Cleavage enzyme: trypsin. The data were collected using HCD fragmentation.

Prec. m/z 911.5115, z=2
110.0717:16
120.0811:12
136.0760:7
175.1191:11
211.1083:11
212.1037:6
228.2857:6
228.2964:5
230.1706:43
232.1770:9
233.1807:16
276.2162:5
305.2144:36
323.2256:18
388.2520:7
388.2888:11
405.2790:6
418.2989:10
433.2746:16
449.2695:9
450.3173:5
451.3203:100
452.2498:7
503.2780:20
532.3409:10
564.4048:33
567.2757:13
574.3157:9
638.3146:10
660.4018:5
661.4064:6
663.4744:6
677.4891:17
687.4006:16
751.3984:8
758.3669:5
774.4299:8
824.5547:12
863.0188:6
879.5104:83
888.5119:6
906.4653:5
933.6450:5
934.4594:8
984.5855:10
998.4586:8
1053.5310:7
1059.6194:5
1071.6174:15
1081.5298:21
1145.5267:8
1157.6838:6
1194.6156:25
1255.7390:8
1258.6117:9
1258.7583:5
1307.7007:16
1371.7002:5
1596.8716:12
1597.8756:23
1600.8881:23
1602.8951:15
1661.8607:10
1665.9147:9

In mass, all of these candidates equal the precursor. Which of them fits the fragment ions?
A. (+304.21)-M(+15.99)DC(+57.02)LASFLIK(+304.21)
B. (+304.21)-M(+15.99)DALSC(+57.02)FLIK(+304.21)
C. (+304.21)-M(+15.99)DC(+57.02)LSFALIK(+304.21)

(+304.21)-M(+15.99)DALSC(+57.02)FLIK(+304.21), candidate B. Series b and y, matched ions: 11 for A, 15 for B and 9 for C.

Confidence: high
Assignments: 120.0811: imm(F) | 305.2144: intact tag | 451.3203: y1+ | 452.2498: b1+ | 503.2780: b2-CH4SO+ | 564.4048: y2+ | 567.2757: b2+ | 574.3157: b3-CH4SO+ | 638.3146: b3+ | 677.4891: y3+ | 687.4006: b4-CH4SO+ | 751.3984: b4+ | 774.4299: b5-CH4SO+ | 824.5547: y4+ | 879.5104: precursor-CH4SO++ | 934.4594: b6-CH4SO+ | 984.5855: y5+ | 998.4586: b6+ | 1071.6174: y6+ | 1081.5298: b7-CH4SO+ | 1145.5267: b7+ | 1194.6156: b8-CH4SO+ | 1255.7390: y8+ | 1258.6117: b8+ | 1307.7007: b9-CH4SO+ | 1371.7002: b9+
Looks chimeric with: (+304.21)-QVQIDGLVVLK(+304.21), 2+, precursor 910.58. Ions: 532.3409: b2+ | 660.4018: b3+ | 663.4744: y3+ | 888.5119: b5+ | 1157.6838: b8+